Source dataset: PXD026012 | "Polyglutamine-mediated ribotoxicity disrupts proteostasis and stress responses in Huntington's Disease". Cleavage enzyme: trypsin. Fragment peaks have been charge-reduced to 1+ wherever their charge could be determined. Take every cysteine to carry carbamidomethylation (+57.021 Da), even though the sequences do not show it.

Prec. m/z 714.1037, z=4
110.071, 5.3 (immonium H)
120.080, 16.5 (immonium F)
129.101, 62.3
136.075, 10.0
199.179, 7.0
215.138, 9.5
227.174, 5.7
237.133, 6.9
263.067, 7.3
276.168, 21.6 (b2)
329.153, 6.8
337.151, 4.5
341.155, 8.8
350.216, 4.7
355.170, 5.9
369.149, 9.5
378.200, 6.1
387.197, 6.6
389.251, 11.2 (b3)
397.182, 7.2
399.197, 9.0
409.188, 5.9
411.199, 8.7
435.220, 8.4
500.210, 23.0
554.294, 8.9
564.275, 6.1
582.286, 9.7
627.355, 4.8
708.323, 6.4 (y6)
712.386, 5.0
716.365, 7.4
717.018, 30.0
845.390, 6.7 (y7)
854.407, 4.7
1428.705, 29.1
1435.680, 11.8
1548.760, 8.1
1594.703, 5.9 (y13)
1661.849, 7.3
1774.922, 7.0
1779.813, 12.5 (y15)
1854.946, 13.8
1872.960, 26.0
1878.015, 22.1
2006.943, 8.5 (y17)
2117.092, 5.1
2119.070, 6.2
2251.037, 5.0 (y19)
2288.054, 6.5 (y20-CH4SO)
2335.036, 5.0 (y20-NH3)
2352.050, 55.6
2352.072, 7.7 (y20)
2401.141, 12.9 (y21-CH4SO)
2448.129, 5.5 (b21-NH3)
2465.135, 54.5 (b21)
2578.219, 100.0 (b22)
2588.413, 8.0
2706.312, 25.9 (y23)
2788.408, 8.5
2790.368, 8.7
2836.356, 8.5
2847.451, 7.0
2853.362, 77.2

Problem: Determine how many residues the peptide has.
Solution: A total of 24 residues.

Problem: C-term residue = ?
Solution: R, arginine.

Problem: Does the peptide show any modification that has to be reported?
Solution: Yes, this peptide has oxidation on M20.

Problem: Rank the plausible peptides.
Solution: FKLITEDVQGKNCLTNFHGM(ox)DLTR
Assignment confidence: 99%
Lower-ranked matches: nothing close

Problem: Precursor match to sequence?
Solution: Since the calculated m/z is 714.1060, the error works out to -3.2 ppm.

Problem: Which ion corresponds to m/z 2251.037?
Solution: The ion observed at m/z 2251.037 is y19. It represents the last 19 residues (EDVQGKNCLTNFHGMDLTR), charge 1+.

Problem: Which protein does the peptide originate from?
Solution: Small ribosomal subunit protein eS1 (RPS3A, P61247, Homo sapiens), residues 84 to 107 (other genes whose proteins hold it: 2).